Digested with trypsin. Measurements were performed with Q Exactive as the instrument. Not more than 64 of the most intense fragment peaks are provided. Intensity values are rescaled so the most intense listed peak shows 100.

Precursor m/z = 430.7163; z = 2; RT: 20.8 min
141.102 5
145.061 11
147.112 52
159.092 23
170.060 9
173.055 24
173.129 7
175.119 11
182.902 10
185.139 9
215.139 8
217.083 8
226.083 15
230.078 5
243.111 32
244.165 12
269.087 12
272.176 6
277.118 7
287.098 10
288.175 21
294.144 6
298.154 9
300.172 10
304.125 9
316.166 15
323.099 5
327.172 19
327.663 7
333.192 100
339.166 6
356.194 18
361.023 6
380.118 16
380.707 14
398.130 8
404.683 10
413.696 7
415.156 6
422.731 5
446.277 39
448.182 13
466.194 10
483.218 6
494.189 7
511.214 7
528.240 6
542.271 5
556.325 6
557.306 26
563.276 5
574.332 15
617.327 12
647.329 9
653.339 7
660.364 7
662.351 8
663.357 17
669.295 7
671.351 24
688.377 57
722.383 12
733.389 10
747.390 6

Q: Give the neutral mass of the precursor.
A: Computed: 859.418 Da. Method: (m/z − 1.00728) × 2.

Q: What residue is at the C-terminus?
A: Lysine (K).

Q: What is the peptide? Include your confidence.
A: GDNQLWK - 0.99

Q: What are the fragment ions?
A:
333.192	y2
688.377	y5
147.112	y1
446.277	y3
557.306	y4-17
671.351	y5-17
173.055	b2
159.092	imm(W)
356.194	int NQL
316.166	y2-17
574.332	y4
269.087	b3-18
145.061	a2
300.172	int LW
287.098	b3
398.130	b4-17
511.214	b5-17
528.240	b5
415.156	b4
272.176	int LW-28
556.325	y4-18
230.078	int DN
542.271	int NQLW

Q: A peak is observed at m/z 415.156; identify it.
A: m/z 415.156 corresponds to b4, i.e. the first 4 residues (GDNQ), charge 1+.

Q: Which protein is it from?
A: Ricin B-like lectin EULS3 (EULS3, Q945P1), residues 307 to 313; it is shared, with other genes numbering 2.